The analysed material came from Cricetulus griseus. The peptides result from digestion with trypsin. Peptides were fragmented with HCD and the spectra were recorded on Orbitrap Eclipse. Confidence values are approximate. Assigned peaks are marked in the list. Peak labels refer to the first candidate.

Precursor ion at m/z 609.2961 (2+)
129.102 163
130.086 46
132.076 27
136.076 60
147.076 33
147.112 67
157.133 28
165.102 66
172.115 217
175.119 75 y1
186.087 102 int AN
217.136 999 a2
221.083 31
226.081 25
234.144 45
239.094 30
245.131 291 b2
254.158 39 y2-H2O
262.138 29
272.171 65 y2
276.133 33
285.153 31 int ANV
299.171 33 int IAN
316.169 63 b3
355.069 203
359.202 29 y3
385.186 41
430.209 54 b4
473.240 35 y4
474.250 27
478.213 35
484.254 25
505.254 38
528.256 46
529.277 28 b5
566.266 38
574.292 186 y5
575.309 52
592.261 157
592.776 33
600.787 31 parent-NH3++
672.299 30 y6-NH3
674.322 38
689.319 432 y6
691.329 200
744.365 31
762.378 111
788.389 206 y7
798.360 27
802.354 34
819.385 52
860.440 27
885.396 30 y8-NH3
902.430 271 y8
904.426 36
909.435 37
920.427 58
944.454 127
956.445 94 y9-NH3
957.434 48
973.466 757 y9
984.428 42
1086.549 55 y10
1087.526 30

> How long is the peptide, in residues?
Length: 11 residues.

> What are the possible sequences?
MIANVDTNSPR
Match confidence: very strong
Probable co-eluting peptide: KTC[+57.0215]TTVAFTQVNSEDK (3+, m/z 610.30): y1 = 147.11, y2 = 262.14, y4 = 478.21, b7 = 762.38, y7 = 819.39, y8 = 920.43